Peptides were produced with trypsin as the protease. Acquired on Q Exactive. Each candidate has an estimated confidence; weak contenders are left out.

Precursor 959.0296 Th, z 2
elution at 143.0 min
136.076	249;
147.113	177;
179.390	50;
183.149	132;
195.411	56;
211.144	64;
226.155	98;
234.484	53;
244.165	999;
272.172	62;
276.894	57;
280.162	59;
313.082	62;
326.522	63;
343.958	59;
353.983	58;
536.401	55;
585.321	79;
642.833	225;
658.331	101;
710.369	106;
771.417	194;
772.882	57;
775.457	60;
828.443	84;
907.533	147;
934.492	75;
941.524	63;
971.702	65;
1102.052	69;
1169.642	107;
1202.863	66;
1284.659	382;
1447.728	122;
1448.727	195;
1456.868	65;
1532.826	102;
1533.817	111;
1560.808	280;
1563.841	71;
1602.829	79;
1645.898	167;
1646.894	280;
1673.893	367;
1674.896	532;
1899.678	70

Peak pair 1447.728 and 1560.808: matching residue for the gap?
They sit 113.080 apart, and that matches leucine or isoleucine (L/I) (residue mass 113.084).

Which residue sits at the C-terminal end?
The residue is lysine (K).

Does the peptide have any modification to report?
Yes. Reportable: carbamidomethylation on C2.

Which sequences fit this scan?
IC[+57.0215]REVLGLLDDYLIPK, 0.99

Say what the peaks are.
[(147.113, "y1"), (244.165, "y2"), (658.331, "b5"), (771.417, "b6"), (828.443, "b7"), (941.524, "b8"), (1169.642, "b10"), (585.321, "b10^2"), (1284.659, "b11"), (642.833, "b11^2"), (1447.728, "b12"), (1560.808, "b13"), (1673.893, "b14"), (226.155, "y2-H2O"), (1645.898, "a14"), (183.149, "int. IP-CO"), (211.144, "int. IP"), (136.076, "imm Y"), (1448.727, "b12 iso1"), (1646.894, "a14 iso1"), (1674.896, "b14 iso1")]

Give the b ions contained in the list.
b5, b6, b7, b8, b10, b11, b12, b13 and b14.